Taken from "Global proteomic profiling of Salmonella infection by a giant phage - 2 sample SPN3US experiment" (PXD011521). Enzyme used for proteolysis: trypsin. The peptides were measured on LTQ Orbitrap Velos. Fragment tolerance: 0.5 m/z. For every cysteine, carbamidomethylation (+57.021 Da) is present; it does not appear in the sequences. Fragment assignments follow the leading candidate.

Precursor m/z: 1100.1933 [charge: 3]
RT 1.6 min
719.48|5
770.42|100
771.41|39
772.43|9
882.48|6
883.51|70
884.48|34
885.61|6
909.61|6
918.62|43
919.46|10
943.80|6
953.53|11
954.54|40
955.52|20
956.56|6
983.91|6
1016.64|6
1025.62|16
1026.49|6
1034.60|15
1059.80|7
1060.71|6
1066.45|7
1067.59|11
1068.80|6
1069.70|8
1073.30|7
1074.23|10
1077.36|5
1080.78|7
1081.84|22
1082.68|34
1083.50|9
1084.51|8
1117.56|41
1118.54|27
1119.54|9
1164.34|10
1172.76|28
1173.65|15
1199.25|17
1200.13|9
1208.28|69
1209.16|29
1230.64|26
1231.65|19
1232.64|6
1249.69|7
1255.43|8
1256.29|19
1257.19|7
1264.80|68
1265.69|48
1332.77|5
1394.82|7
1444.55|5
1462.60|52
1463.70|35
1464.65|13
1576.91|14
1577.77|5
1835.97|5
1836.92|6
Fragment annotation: 770.42 -> y6 | 883.51 -> y7 +L | 954.54 -> y8 +A | 1117.56 -> y9 +Y | 1835.97 -> y15 | 918.62 -> y15 2+ | 983.91 -> y16 2+ +M | 1462.60 -> b13 | 1172.76 -> b20 2+ | 1208.28 -> b21 2+ +A | 1264.80 -> b22 2+ +L | 1394.82 -> b24 2+ +PY | 1199.25 -> b21-H2O 2+ | 719.48 -> a7 | 1025.62 -> b18-H2O 2+ or y17-H2O 2+ | 1034.60 -> b18 2+ or y17 2+ | 1230.64 -> y10 or b11 | 771.41 -> y6 13C | 884.48 -> y7 13C | 955.52 -> y8 13C | 1118.54 -> y9 13C | 1463.70 -> b13 13C | 1836.92 -> y15 13C
Suggested sequence: NVAVFDTAFHQTMPEESYLYALPYSLYK via the M+1 peak
Reliability: fair
Lower-ranked matches: N[Deamidated]VAVFDTAFHQTMPEESYLYALPYSLYK (speculative); NVAVFDTAFHQ[Deamidated]TMPEESYLYALPYSLYK (speculative)